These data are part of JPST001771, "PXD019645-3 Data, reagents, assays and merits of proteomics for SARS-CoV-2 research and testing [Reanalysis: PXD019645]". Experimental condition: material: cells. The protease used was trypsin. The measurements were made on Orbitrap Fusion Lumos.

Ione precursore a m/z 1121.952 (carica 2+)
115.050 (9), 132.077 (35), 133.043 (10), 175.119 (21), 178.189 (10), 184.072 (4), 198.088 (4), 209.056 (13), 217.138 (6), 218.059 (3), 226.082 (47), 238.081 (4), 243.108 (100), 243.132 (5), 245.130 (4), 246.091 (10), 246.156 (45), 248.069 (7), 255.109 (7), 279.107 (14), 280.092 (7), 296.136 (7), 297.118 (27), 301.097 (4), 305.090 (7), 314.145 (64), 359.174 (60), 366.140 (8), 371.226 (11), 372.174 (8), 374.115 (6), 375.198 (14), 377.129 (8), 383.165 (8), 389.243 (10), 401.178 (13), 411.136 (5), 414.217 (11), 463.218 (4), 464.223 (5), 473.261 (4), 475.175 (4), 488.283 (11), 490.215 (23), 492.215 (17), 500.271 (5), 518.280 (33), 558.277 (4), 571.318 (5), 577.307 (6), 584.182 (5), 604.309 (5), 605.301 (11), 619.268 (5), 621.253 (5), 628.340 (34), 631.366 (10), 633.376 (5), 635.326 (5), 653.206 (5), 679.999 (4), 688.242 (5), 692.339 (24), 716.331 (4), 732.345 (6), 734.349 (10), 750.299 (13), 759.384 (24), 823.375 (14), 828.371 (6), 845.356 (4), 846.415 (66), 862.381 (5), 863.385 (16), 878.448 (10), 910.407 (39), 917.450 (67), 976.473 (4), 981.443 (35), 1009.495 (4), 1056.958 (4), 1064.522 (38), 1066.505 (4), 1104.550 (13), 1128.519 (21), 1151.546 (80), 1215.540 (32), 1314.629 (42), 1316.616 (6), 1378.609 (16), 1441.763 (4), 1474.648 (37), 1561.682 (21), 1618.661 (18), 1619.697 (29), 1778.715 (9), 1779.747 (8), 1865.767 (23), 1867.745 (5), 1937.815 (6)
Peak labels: 175.12 y_1; 246.16 y_2; 375.20 y_3; 488.28 y_4; 635.33 y_5; 692.34 y_6; 823.38 y_7; 910.41 y_8; 981.44 y_9; 1128.52 y_10; 1215.54 y_11; 1378.61 y_12; 243.11 b_2; 314.15 b_3; 401.18 b_4; 571.32 y_5-CH4SO; 628.34 y_6-CH4SO; 759.38 y_7-CH4SO; 846.42 y_8-CH4SO; 917.45 y_9-CH4SO; 1064.52 y_10-CH4SO; 1151.55 y_11-CH4SO; 1474.65 y_13-CH4SO; 1561.68 y_14-CH4SO; 1865.77 y_17-CH4SO; 226.08 b_2-NH3; 296.14 b_3-H2O; 297.12 b_3-NH3; 383.17 b_4-H2O; 688.24 b_7-NH3; 305.09 int(SC[Carbamidomethyl]G); 133.04 imm C(cam)
Top candidate: NQASC[Carbamidomethyl]GSC[Carbamidomethyl]YSFASMGM[Oxidation]LEAR
Probability correct: 99%
Competing matches: none close
Modifications: carbamidomethylation on C5, carbamidomethylation on C8 and oxidation on M16; Backbone bonds with an ion: 15 of 19; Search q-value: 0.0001; Precursor neutral mass: 2241.889 Da; Order taken from the database: N1-Q2, C5-C8